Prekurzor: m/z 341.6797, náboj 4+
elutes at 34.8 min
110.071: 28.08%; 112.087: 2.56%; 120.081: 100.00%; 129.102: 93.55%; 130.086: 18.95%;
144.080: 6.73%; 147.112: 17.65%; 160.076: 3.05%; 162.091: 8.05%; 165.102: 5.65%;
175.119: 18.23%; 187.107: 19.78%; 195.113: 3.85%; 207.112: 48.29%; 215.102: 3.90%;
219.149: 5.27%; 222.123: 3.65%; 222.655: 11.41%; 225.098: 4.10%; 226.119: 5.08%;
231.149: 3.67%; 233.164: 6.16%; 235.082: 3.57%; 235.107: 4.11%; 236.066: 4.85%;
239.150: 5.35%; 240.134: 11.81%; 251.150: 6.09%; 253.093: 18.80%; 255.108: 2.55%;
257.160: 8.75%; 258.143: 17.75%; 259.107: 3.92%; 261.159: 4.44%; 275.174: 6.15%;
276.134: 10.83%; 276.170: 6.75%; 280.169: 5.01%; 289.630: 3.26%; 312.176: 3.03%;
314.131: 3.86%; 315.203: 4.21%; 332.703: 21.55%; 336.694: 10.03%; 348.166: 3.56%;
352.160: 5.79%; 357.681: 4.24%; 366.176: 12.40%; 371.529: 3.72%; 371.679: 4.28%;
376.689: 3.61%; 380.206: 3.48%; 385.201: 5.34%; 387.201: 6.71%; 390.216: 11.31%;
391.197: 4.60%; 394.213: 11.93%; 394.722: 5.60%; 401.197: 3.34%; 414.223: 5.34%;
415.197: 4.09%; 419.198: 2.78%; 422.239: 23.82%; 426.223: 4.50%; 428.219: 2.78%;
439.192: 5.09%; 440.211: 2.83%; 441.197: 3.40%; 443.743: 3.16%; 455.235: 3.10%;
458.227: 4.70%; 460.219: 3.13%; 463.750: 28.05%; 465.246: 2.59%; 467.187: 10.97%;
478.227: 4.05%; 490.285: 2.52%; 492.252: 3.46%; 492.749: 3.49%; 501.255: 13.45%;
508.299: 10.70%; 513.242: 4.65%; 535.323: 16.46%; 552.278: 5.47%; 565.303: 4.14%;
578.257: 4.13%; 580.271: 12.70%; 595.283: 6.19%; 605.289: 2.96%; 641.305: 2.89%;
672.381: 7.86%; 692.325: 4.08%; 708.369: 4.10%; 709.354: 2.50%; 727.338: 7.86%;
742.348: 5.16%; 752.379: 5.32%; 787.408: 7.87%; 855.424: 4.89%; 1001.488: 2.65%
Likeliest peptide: SFKDVDHLFQK (high)
Modified residues: none; Chemical formula: C63H94N16O18; Monoisotopic mass: 1362.6932 Da; Mass error: -2.6 ppm; Measured neutral mass: 1362.690 Da; Residues whose order the peaks leave open: none
Annotated peaks: 110.071 = Imm-H, 120.081 = Imm-F, 129.102 = y1-H2O, 130.086 = y1-NH3, 147.112 = y1, 187.107 = DV-CO internal, 207.112 = a2, 215.102 = DV internal, 225.098 = DH-CO internal, 233.164 = LF-CO internal, 235.107 = b2, 251.150 = HL internal, 253.093 = DH internal, 257.160 = y2-H2O, 258.143 = y2-NH3, 261.159 = LF internal, 275.174 = y2, 276.134 = FQ internal, 276.170 = FK internal, 336.694 = y5++, 352.160 = VDH internal, 366.176 = DHL internal, 385.201 = y6-H2O++, 391.197 = FKD internal, 415.197 = b7++, 422.239 = y3, 426.223 = y10+++, 443.743 = y7++, 455.235 = parent+++, 458.227 = KDVD internal, 460.219 = b4-H2O, 465.246 = VDHL internal, 467.187 = DVDH internal, 478.227 = b4, 492.252 = y8-H2O++, 492.749 = y8-H2O++ isotope, 501.255 = y8++, 513.242 = DHLF internal, 535.323 = y4, 565.303 = y9++, 672.381 = y5, 692.325 = b6, 787.408 = y6

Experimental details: Biological source: Homo sapiens. Fragmentation was done with HCD.